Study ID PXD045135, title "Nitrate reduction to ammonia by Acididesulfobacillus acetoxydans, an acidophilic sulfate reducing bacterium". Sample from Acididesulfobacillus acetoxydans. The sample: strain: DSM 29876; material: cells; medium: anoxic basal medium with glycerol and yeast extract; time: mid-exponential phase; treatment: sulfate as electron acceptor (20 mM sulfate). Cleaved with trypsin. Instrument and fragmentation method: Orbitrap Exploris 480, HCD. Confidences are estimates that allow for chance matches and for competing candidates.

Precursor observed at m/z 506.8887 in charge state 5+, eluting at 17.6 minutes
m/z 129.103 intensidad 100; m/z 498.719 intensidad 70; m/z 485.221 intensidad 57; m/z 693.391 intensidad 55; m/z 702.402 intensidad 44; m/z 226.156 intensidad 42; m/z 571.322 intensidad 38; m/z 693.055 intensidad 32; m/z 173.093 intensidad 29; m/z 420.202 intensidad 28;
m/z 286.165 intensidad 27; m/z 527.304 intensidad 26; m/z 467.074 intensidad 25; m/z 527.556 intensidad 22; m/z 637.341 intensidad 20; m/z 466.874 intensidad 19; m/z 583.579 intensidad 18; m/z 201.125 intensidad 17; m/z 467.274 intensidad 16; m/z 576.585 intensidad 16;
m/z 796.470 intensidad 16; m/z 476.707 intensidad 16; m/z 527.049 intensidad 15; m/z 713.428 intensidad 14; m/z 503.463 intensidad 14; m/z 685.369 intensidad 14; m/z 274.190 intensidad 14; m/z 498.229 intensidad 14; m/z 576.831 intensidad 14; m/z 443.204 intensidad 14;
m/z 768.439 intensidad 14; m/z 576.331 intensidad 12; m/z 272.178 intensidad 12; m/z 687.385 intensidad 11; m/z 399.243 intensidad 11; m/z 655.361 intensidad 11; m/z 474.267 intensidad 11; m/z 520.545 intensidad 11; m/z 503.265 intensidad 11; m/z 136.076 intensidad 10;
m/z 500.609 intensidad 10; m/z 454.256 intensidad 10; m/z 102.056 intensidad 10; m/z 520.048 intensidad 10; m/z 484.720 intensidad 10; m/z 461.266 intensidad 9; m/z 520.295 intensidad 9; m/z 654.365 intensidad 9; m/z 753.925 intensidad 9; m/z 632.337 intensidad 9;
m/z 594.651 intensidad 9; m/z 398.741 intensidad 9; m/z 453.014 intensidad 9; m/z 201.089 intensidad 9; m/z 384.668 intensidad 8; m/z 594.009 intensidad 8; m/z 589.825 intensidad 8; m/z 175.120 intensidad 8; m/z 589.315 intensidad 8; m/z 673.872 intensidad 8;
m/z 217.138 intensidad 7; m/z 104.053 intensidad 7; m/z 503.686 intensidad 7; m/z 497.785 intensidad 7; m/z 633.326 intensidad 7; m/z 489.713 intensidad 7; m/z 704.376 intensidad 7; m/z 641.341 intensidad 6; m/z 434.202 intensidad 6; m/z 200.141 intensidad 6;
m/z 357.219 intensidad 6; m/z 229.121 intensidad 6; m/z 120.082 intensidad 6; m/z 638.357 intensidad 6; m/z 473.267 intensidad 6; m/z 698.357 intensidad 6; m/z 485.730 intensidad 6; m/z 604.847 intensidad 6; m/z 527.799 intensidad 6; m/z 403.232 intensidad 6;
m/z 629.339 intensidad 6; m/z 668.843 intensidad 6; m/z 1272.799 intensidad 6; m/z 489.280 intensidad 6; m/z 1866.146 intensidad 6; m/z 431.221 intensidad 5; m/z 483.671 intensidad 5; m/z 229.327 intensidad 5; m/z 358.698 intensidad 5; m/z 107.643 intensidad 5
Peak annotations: y1 +R (175.120), y2 +V (274.190), y3 +E (403.232), y4 +A (474.267), y5 +P (571.322), y5²⁺ (286.165), y7 +PK (796.470), y7²⁺ (398.741), y19³⁺ (702.402), y21⁵⁺ +PK (466.874), b2 +AE (201.089), b12²⁺ (654.365), b14²⁺ +AK (753.925), y4-NH3²⁺ (229.121), y8-H2O²⁺ (454.256), y14-NH3²⁺ (768.439), a2 (173.093), Imm-E (102.056), y21⁵⁺+i (467.074), y21⁵⁺+2i (467.274)
Best hit: AEPKPAEVRESIAKVEPKPAEVR
P(correct): 90%
Runners-up: nothing close
Modifications: none | Precursor mass error: +6.2 ppm | Backbone bonds with an ion: 10 of 22 | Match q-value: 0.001 | Protein match: Beta-defensin antibiotic antimicrobial defensin beta signal defensin bd-32 defb-32 (DEACI_2519, A0A8S0W8J0) | Position in protein: 330-352 | Species: Acididesulfobacillus acetoxydans | Precursor neutral mass: 2529.407 Da